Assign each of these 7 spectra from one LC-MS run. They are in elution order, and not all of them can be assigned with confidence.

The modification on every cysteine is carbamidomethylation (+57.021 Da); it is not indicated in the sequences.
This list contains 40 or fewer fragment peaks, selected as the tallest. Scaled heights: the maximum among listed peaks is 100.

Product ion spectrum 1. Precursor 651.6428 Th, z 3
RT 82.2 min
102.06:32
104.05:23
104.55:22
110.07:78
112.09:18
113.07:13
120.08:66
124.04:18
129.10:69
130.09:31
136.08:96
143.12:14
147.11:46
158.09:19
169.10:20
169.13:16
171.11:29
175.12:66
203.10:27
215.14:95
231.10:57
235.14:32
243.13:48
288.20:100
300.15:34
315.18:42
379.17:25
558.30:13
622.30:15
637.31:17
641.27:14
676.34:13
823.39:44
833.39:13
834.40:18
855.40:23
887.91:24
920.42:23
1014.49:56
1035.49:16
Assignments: 175.12: y1 +R, 379.17: y3 +GM(+15.99), 622.30: y5 +KD, 855.40: y15 2+, 243.13: b2 +IE, 300.15: b3 +G, 158.09: y1-NH3, 315.18: y3-CH4SO, 558.30: y5-CH4SO, 823.39: y15-CH4SO 2+, 215.14: a2, 102.06: imm(E), 104.05: imm(M), 112.09: imm(R-NH3)
Interpretation: IEGISDIRDESDKDGM(+15.99)R via the M+1 peak
Certainty: low, 50%
Lower-ranked matches: something unlisted - low, 50%

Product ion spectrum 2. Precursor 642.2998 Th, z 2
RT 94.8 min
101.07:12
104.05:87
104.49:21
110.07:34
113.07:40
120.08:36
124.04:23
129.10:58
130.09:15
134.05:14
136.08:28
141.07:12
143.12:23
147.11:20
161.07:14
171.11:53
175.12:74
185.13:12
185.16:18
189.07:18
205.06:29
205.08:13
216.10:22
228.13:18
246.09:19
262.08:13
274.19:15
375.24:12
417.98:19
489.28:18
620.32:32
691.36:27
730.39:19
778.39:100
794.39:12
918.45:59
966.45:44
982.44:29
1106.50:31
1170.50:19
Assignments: 175.12: y1 +R, 274.19: y2 +V, 375.24: y3 +T, 489.28: y4 +N, 620.32: y5 +M, 691.36: y6 +A, 778.39: y7 +S, 982.44: y9 +GM(+15.99), 1170.50: y11 +GM, 171.11: b2 +IG, 918.45: y9-CH4SO, 143.12: a2, 161.07: GM-CO internal, 189.07: GM internal, 205.06: GM(+15.99) internal, 216.10: NT internal, 246.09: MN internal, 104.05: imm(M)
Interpretation: IGMGM(+15.99)SAMNTVR
Certainty: moderate, 65%
Lower-ranked matches: IGM(+15.99)GMSAMNTVR - very low, 35%
Localization is not certain.

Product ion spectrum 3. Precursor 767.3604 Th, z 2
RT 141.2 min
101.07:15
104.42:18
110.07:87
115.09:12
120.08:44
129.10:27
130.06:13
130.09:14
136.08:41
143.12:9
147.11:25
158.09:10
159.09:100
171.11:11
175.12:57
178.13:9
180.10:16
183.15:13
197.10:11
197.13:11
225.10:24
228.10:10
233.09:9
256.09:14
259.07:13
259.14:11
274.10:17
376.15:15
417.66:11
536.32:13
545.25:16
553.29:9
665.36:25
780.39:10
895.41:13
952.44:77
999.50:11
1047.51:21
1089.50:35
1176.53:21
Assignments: 175.12: y1 +R, 536.32: y4 +LFT, 665.36: y5 +E, 780.39: y6 +D, 895.41: y7 +D, 952.44: y8 +G, 1089.50: y9 +H, 545.25: y9 2+, 1176.53: y10 +S, 171.11: b2 +LG, 158.09: y1-NH3, 259.14: y2-NH3, 143.12: a2, 197.10: SH-CO internal, 225.10: SH internal, 110.07: imm(H), 120.08: imm(F), 159.09: imm(W)
Interpretation: LGWSHGDDELFTR via the M+1 peak
Certainty: very high, 99%

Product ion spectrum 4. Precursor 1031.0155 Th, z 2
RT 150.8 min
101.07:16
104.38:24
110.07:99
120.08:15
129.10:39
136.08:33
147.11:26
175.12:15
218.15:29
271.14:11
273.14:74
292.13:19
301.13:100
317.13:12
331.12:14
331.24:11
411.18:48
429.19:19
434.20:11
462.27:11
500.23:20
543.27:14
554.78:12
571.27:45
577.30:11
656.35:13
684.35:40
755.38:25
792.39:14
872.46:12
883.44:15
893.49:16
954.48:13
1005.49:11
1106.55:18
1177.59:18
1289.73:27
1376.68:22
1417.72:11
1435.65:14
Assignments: 147.11: y1 +K, 218.15: y2 +A, 331.24: y3 +I, 462.27: y4 +M, 577.30: y5 +D, 792.39: y7 +TN, 1005.49: y10 +AAA, 1106.55: y11 +T, 1177.59: y12 +A, 1376.68: y14 +AQ, 301.13: b2 +HY, 429.19: b3 +Q, 500.23: b4 +A, 571.27: b5 +A, 684.35: b6 +L, 755.38: b7 +A, 883.44: b8 +Q, 954.48: b9 +A, 129.10: y1-H2O, 411.18: b3-H2O, 554.78: b11-H2O 2+, 273.14: a2, 543.27: a5, 656.35: a6, 271.14: QAA internal, 292.13: YQ internal, 331.12: TND internal, 434.20: YQAA internal, 101.07: imm(Q), 110.07: imm(H), 136.08: imm(Y)
Interpretation: HYQAALAQATAAATNDMIAK via the M+1 peak
Certainty: very high, 99%

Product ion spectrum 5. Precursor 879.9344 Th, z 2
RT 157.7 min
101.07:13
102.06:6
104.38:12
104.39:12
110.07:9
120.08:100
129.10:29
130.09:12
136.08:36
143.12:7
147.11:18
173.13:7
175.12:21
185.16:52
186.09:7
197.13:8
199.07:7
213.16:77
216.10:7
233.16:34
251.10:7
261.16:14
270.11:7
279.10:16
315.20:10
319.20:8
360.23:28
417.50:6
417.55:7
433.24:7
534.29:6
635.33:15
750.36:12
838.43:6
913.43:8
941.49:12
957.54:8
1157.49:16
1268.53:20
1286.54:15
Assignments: 147.11: y1 +K, 319.20: y3 +TA, 433.24: y4 +N, 534.29: y5 +T, 635.33: y6 +T, 750.36: y7 +D, 913.43: y8 +Y, 1157.49: y10 +DE, 213.16: b2 +VL, 360.23: b3 +F, 129.10: y1-H2O, 130.09: y1-NH3, 1268.53: y11-NH3, 185.16: a2, 216.10: TN internal, 233.16: LF-CO internal, 251.10: YD-CO internal, 261.16: LF internal, 279.10: YD internal, 101.07: imm(Q), 102.06: imm(E), 120.08: imm(F), 136.08: imm(Y)
Interpretation: VLFIQDEYDTTNTAK via the M+1 peak
Certainty: high, 95%
Lower-ranked matches: VLFIQ(+0.98)DEYDTTNTAK - very low, 5%
Either deamidation, or the instrument picked a heavier isotope.

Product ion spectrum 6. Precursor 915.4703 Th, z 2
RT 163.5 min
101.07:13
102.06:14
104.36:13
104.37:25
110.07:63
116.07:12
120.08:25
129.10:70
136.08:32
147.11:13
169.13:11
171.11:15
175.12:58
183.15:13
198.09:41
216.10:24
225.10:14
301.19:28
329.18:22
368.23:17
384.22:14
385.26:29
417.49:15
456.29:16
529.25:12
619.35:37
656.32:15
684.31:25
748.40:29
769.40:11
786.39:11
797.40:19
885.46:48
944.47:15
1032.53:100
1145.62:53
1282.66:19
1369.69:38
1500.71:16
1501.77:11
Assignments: 175.12: y1 +R, 385.26: y3 +PL, 456.29: y4 +A, 619.35: y5 +Y, 748.40: y6 +E, 885.46: y7 +H, 1032.53: y8 +F, 1145.62: y9 +I, 1282.66: y10 +H, 1369.69: y11 +S, 1500.71: y12 +M, 216.10: b3 +GTG, 329.18: b4 +L, 684.31: b7 +MSH, 797.40: b8 +I, 944.47: b9 +F, 368.23: y3-NH3, 198.09: b3-H2O, 529.25: b6-H2O, 301.19: a4, 656.32: a7, 769.40: a8, 171.11: GL internal, 225.10: SH internal, 102.06: imm(E), 110.07: imm(H), 120.08: imm(F), 136.08: imm(Y)
Interpretation: GTGLMSHIFHEYAPLR via the M+1 peak
Certainty: high, 90%

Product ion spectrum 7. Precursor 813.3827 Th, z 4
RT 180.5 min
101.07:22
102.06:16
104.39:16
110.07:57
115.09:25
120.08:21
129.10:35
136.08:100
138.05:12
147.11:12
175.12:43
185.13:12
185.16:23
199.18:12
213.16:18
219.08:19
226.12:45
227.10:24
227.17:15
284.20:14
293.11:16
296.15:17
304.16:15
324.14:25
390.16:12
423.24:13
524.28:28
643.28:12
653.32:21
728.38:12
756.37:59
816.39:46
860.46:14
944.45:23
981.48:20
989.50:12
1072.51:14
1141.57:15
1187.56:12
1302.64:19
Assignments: 175.12: y1 +R, 423.24: y3 +TF, 524.28: y4 +T, 653.32: y5 +E, 816.39: y6 +Y, 944.45: y7 +Q, 1072.51: y8 +Q, 643.28: b6, 756.37: b7 +L, 981.48: b9 +PQ, 728.38: a7, 185.13: IA internal, 219.08: AM(+15.99) internal, 226.12: PQ internal, 227.10: PE internal, 293.11: EY internal, 390.16: PEY internal, 101.07: imm(Q), 102.06: imm(E), 110.07: imm(H), 120.08: imm(F), 136.08: imm(Y)
Interpretation: VYHDAGLPQIAM(+15.99)ATSPEYTNQQYETTFR via the M+3 peak
Certainty: high, 85%
Lower-ranked matches: something unlisted - very low, 15%

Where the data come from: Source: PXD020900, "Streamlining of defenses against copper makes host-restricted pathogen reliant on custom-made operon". The analysed material came from Bordetella bronchiseptica. Sample conditions: material: cells; medium: Stainer-Scholte medium. The protein sample was treated with trypsin for digestion. Which instrument? Q Exactive.